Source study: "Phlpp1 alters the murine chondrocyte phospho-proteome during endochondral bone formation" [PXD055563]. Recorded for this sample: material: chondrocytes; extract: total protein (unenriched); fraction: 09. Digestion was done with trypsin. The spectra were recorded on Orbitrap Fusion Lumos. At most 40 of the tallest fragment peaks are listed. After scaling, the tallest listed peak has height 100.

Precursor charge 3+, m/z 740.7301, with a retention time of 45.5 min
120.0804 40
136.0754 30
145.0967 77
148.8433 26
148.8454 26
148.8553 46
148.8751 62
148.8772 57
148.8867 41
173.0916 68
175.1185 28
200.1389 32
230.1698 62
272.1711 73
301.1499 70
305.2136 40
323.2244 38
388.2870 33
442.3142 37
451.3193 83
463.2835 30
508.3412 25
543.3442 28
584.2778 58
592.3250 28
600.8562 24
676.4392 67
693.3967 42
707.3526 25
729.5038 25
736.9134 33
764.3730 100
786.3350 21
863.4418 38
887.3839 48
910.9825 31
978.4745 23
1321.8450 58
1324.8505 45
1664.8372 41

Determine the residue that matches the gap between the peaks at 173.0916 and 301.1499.
Gap 128.0583: glutamine (Q), residue mass 128.0586.

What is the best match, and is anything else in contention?
1. TAQVGGSFSGQDSDK(tmtpro)K(tmtpro), probability 99%

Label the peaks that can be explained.
- y1, 451.3193
- a2, 145.0967
- b3, 301.1499
- b2, 173.0916
- y7++, 693.3967
- intact tag, 305.2136
- Imm-F, 120.0804
- y2++, 442.3142
- y8++, 736.9134
- y12++, 910.9825
- y4++, 543.3442
- y5++, 600.8562

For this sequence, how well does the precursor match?
That is an error of +0.2 ppm, since the calculated m/z is 740.7299.

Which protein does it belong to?
Inositol 1,4,5-trisphosphate-gated calcium channel ITPR2 (Itpr2, Q9Z329), residues 1723 to 1738.

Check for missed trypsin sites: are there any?
1: after K15.